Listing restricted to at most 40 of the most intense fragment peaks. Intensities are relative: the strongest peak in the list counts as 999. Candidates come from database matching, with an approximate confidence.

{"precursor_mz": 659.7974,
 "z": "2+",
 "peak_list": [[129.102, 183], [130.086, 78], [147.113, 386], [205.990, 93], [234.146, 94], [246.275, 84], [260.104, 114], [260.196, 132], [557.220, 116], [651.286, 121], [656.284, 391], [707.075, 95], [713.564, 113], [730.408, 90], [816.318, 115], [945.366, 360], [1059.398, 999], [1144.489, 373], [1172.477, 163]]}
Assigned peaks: y_1 +K at 147.11, y_2 +L at 260.20, b_4 at 557.22, b_5 +V at 656.28, b_6 +C(cam) at 816.32, b_7 +E at 945.37, b_8 +N at 1059.40, b_9 +L at 1172.48, y_1-H2O at 129.10, y_1-NH3 at 130.09, a_9 at 1144.49, prec-NH3 2+ at 651.29
Best candidate: C(cam)RQ(-nh3)EVC(cam)ENLK (0.70)
Observed mass: 1317.580 Da

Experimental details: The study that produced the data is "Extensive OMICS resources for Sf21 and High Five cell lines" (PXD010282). Species in the dataset: Spodoptera frugiperda and Trichoplusia ni. Enzymatic digestion was performed using trypsin. The software merged each recognised isotope cluster into one peak at charge 1.